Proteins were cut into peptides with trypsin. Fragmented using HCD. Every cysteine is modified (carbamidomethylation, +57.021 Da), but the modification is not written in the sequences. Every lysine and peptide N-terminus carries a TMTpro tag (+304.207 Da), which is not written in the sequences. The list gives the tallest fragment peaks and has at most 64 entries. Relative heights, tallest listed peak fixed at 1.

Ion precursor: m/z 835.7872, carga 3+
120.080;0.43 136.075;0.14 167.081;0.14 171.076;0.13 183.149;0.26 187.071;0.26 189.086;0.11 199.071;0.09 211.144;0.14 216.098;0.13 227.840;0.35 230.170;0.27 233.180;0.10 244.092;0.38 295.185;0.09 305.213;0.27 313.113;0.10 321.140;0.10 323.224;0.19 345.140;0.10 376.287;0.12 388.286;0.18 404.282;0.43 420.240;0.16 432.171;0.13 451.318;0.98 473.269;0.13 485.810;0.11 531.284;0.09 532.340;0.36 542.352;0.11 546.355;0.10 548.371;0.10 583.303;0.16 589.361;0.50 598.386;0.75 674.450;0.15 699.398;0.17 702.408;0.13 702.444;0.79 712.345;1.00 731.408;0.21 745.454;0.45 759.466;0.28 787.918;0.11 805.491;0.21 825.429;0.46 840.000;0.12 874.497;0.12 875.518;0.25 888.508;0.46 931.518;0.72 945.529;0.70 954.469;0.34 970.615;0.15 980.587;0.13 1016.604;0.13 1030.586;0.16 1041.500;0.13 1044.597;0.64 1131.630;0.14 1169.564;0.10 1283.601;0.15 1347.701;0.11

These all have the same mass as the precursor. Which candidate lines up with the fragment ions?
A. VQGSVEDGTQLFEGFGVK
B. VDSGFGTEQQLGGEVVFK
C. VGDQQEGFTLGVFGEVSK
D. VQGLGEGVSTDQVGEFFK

Candidate D. The matched b and y ions number 4 for A, 3 for B, 2 for C and 16 for D.

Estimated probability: 0.99
Peak identities: [(451.32, "y1"), (598.39, "y2"), (745.45, "y3"), (874.50, "y4"), (931.52, "y5"), (1030.59, "y6"), (404.28, "b1"), (532.34, "b2"), (589.36, "b3"), (702.44, "b4"), (759.47, "b5"), (888.51, "b6"), (945.53, "b7"), (1044.60, "b8"), (1131.63, "b9"), (1347.70, "b11"), (376.29, "a1"), (674.45, "a4"), (1016.60, "a8"), (171.08, "internal ST-H2O"), (187.07, "internal GE"), (189.09, "internal ST"), (216.10, "internal DQ-CO"), (244.09, "internal DQ"), (345.14, "internal TDQ"), (432.17, "internal STDQ"), (120.08, "Imm-F"), (305.21, "cleaved tag")]